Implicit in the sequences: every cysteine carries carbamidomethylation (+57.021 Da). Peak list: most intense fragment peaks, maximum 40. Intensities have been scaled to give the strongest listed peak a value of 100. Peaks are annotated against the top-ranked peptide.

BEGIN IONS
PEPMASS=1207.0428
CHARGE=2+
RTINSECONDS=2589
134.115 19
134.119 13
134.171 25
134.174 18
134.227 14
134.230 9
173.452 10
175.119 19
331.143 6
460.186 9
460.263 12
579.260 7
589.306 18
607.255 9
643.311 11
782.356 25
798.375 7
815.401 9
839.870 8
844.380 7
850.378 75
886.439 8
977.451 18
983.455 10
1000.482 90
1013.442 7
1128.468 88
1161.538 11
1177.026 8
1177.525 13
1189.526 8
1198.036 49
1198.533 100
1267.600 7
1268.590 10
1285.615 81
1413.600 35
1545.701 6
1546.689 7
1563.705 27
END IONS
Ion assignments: 175.119 [y1], 460.263 [y3], 589.306 [y4], 815.401 [y6], 886.439 [y7], 1000.482 [y8], 1285.615 [y11], 643.311 [y11 2+], 1563.705 [y13], 782.356 [y13 2+], 839.870 [y14 2+], 977.451 [y16 2+], 331.143 [b3], 460.186 [b4], 607.255 [b5], 850.378 [b7], 1013.442 [b8], 1128.468 [b9], 1413.600 [b12], 798.375 [y6-NH3], 983.455 [y8-NH3], 1267.600 [y11-H2O], 1268.590 [y11-NH3], 1545.701 [y13-H2O], 1546.689 [y13-NH3], 579.260 [a5], 1198.036 [p-H2O 2+], 1198.533 [p-NH3 2+]
Peptide matches:
  GLCEFKDYDGIDNAPEERER, very strong, 99%
Modified residues: only the fixed ones; Share of listed intensity explained: 83%; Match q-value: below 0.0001; Source protein: Elongation factor Tu (tuf, A0AA86DX87); Protein positions: 40-59; Taxon: Sulfurospirillum multivorans; Neutral mass: 2412.071 Da

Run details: Species listed for the study: Sulfurospirillum multivorans and Sulfurospirillum cavolei NBRC 109482. Conditions of this sample: material: cells; extract: crude extract, short SDS gel cleanup. The peptides result from digestion with trypsin. For these measurements the instrument was Orbitrap Fusion and fragmentation was done by HCD.